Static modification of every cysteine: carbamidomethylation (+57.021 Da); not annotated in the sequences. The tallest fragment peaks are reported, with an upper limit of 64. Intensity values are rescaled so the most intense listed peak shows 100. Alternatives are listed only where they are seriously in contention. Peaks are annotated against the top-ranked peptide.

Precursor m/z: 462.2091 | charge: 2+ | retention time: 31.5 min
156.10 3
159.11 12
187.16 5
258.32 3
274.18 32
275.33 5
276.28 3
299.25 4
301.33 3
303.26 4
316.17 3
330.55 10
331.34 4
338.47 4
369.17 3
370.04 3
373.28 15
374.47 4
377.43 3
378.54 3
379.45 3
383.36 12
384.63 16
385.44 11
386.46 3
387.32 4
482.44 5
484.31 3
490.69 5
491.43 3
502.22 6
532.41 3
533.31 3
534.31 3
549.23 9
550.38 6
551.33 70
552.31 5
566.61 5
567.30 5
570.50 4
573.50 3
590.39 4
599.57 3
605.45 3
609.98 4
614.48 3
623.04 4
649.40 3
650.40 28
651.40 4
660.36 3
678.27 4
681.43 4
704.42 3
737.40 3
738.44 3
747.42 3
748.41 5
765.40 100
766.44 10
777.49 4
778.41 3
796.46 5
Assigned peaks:
551.33 y4
650.40 y5
765.40 y6
383.36 y6++
159.11 b2
274.18 b3
373.28 b4
502.22 b5
649.40 b6
777.49 b7
533.31 y4-H2O
747.42 y6-H2O
748.41 y6-NH3
484.31 b5-H2O
374.47 b4 M+1
552.31 y4 M+1
651.40 y5 M+1
766.44 y6 M+1
Candidate: SADVEM(ox)QK
Conf.: firm
Modified residues: oxidation on M6
Precursor mass error: -3.2 ppm
Matched intensity: 62%
Cleavages seen: 6 of 7
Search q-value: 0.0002
Protein match: ATP-dependent Clp protease ATP-binding subunit ClpX (clpX, Q6MH12)
Location: 105-112
Protein's organism: Bdellovibrio bacteriovorus
Precursor neutral mass: 922.404 Da
Order not shown by the fragments: S1-A2

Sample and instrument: Proteins were proteolysed with trypsin. Fragmented by CID. Fragment m/z values are accurate only to about 0.5.